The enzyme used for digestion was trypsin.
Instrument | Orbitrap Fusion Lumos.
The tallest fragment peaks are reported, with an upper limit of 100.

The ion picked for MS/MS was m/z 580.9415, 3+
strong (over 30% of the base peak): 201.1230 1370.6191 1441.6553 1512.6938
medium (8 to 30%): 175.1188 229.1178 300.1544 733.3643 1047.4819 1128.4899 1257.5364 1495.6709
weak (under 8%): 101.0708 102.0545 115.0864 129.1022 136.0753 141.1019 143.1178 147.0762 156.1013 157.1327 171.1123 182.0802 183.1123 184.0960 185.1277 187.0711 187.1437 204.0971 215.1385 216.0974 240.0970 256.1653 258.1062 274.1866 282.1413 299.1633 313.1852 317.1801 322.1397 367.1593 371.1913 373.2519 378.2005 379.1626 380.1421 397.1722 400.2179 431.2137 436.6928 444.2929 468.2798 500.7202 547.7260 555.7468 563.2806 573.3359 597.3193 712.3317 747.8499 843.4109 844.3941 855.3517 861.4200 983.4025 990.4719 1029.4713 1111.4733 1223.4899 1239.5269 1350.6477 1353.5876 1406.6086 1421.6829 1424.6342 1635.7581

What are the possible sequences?
DLAALEQQC[Carbamidomethyl]DEHRR
Conf.: 0.99

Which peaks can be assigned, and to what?
175.1188 y1, 468.2798 y3, 597.3193 y4, 299.1633 y4^2+, 436.6928 y6^2+, 500.7202 y7^2+, 1128.4899 y8, 1257.5364 y9, 1370.6191 y10, 1441.6553 y11, 1512.6938 y12, 229.1178 b2, 300.1544 b3, 371.1913 b4, 1029.4713 b9, 855.3517 y6-17, 983.4025 y7-17, 1111.4733 y8-17, 555.7468 y8-18^2+, 1239.5269 y9-18, 1353.5876 y10-17, 1424.6342 y11-17, 712.3317 y11-18^2+, 1495.6709 y12-17, 747.8499 y12-18^2+, 282.1413 b3-18, 201.1230 a2, 157.1327 internal-LA-28, 185.1277 internal-LA, 240.0970 internal-EQ-18, 256.1653 internal-LAA, 258.1062 internal-EQ, 101.0708 imm Q, 102.0545 imm E
Looks chimeric with: LGEQC[Carbamidomethyl]EAVVR, charge 2, m/z 580.79; its peaks: 171.1123 b2, 274.1866 y2, 373.2519 y3, 444.2929 y4, 573.3359 y5, 733.3643 y6, 861.4200 y7, 1047.4819 y9